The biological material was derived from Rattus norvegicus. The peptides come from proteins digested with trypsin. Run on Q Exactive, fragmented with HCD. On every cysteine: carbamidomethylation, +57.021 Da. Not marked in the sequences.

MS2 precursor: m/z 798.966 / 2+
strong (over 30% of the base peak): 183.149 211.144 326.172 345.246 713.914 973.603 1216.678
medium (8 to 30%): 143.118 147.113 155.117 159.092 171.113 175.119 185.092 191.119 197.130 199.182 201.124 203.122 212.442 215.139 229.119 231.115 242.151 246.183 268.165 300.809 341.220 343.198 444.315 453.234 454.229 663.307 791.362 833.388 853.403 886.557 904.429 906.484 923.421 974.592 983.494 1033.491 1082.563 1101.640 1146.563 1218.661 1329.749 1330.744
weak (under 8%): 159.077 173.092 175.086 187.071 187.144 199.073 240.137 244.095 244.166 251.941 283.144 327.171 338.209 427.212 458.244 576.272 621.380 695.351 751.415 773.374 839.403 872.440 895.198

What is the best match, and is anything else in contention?
#1 GIPLDQSSELLVVVK - almost certain

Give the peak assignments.
147.113 y1
246.183 y2
345.246 y3
444.315 y4
886.557 y8
973.603 y9
1101.640 y10
1216.678 y11
1329.749 y12
713.914 y13++
171.113 b2
268.165 b3
143.118 a2
326.172 internal-PLD
454.229 internal-PLDQ
1330.744 y12 isotope